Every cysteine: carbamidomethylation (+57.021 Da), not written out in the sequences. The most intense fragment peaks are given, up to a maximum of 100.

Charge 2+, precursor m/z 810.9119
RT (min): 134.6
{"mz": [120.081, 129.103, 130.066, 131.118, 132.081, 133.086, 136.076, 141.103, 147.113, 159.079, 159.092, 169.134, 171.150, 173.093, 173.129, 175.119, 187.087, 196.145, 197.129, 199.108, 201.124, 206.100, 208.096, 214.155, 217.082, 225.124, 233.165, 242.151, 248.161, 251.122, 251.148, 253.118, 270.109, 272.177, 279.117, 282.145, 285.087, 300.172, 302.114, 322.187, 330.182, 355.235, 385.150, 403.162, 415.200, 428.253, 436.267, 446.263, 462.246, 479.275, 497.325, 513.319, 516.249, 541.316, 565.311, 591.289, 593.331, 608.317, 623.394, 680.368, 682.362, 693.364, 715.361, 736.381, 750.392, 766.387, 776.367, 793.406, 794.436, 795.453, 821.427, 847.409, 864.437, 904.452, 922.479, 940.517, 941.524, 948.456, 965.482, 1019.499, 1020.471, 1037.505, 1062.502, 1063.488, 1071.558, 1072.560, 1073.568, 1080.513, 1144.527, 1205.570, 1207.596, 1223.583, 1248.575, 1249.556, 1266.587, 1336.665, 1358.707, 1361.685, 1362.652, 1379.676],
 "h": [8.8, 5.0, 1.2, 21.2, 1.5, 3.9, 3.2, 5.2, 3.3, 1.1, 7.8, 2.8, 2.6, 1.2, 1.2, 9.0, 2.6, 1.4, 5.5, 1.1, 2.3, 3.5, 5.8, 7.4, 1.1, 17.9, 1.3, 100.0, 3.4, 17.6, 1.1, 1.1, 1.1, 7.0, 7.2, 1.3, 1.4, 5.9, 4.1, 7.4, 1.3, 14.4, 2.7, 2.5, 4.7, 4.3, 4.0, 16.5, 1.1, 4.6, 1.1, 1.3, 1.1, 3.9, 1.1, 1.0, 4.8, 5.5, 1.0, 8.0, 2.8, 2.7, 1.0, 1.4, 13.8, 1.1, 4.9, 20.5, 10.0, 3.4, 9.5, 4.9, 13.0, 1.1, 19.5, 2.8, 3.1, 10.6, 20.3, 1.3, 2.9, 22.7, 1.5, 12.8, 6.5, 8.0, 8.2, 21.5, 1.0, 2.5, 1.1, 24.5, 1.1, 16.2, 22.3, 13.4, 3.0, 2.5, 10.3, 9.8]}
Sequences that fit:
1. LQIWDTAGQER(cit)FR, 99%
Modified residues: citrullination on R11
Precursor mass error: +2.2 ppm
Explained intensity: 55%
Cleavages seen: 11 of 12
Precursor neutral mass: 1619.809 Da
What each peak is: y1 at 175.119 | y2 at 322.187 | y3 at 479.275 | y4 at 608.317 | y5 at 736.381 | y6 at 793.406 | y7 at 864.437 | y8 at 965.482 | y9 at 1080.513 | y10 at 1266.587 | y11 at 1379.676 | b2 at 242.151 | b3 at 355.235 | b4 at 541.316 | y3-17 at 462.246 | y4-17 at 591.289 | y6-17 at 776.367 | y7-17 at 847.409 | y8-17 at 948.456 | y9-18 at 1062.502 | y9-17 at 1063.488 | y10-18 at 1248.575 | y10-17 at 1249.556 | y11-17 at 1362.652 | b2-17 at 225.124 | a2 at 214.155 | a4 at 513.319 | TA internal at 173.093 | DT internal at 217.082 | IW-28 internal at 272.177 | IW internal at 300.172 | WD internal at 302.114 | WDT-18 internal at 385.150 | WDT internal at 403.162 | IWD internal at 415.200 | IWDT internal at 516.249 | imm(F) at 120.081 | imm(W) at 159.092

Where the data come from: The sample is from Homo sapiens. Sample conditions: material: colon mucosa biopsy (sigmoid); clinical group: healthy control; method: nanoLC C18, Q Exactive Plus, positive DDA, label-free. Proteins were proteolysed with trypsin. Peptide fragmentation: HCD.